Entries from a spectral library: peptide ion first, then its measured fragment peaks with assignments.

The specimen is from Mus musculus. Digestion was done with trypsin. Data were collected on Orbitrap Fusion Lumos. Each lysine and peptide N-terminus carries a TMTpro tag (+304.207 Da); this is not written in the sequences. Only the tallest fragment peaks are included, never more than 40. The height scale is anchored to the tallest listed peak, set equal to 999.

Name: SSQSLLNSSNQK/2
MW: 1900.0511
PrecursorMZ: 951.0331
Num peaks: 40
230.1700 601
233.1798 350
305.2141 859 whole tag
388.2856 206
392.2464 643 b1
420.2411 212
451.2862 277 a2
451.3199 829 y1
473.2601 189
479.2793 245 b2
541.7499 183
562.3568 199 y2-NH3
579.3784 494 y2
602.8655 189
607.3381 867 b3
662.3679 258
666.3773 195 a4
676.3563 207 b4-H2O
693.4207 578 y3
694.3682 988 b4
779.4567 566 a5
789.4406 363 b5-H2O
790.4722 219
807.4525 999 b5
867.4863 493 y5
920.5377 748 b6
981.5269 749 y6
1034.5773 631 b7
1094.6130 701 y7
1121.6125 260 b8
1134.5846 234
1207.6810 223
1294.7184 212 y9
1323.6718 206
1451.7338 202
1558.5768 183
1579.8162 219
1722.8870 242
1739.9233 879
1884.0366 621
Match probability: 0.99